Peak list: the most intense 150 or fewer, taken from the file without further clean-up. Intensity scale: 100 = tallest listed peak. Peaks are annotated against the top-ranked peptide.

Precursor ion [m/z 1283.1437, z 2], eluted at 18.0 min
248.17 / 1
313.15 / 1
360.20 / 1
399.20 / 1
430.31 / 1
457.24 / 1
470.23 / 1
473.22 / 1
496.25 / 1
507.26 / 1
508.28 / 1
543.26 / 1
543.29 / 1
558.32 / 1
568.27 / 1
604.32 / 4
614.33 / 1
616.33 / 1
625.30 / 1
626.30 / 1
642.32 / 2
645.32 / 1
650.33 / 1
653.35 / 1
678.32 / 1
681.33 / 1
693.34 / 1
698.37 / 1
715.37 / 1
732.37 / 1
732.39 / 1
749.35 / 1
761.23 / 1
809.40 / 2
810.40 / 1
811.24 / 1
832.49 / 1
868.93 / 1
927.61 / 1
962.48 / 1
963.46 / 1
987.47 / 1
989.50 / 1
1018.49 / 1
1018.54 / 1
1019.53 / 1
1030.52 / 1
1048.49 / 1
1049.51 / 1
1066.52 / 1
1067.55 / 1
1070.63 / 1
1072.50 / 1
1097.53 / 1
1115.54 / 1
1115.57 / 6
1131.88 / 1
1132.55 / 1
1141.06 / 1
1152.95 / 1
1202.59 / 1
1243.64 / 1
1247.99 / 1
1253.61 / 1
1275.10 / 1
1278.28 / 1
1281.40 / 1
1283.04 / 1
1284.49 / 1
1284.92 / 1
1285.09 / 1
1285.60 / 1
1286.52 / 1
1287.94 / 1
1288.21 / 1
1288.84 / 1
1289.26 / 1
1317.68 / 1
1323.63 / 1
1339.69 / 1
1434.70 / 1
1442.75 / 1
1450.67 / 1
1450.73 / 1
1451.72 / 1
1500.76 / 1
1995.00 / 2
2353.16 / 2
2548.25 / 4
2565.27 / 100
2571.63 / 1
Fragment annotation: 604.32: y6; 732.39: y7 +Q; 1115.57: y11; 1243.64: y12 +Q; 1442.75: y14 +QA; 962.48: y19(2+); 1995.00: y20 +A; 1141.06: y23(2+) +GQT; 470.23: b5; 642.32: b7 +TA; 1066.52: b11; 1450.73: b15; 715.37: y7-NH3; 989.50: y20-NH3(2+); 1132.55: y23-NH3(2+); 625.30: b7-NH3; 1049.51: b11-NH3; 614.33: a7; 2565.27: p; 1451.72: b15 M+1
Candidate: VNAGQTAPAQQGQAQPGQTQPGTTTK [0.60]
Measured neutral mass: 2564.273 Da

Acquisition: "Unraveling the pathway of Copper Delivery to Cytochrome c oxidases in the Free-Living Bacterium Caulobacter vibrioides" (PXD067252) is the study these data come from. The sample material stems from Caulobacter vibrioides NA1000. Sample details: strain: NA1000; material: whole cells. Enzyme used for proteolysis: trypsin. Instrument used: timsTOF Pro.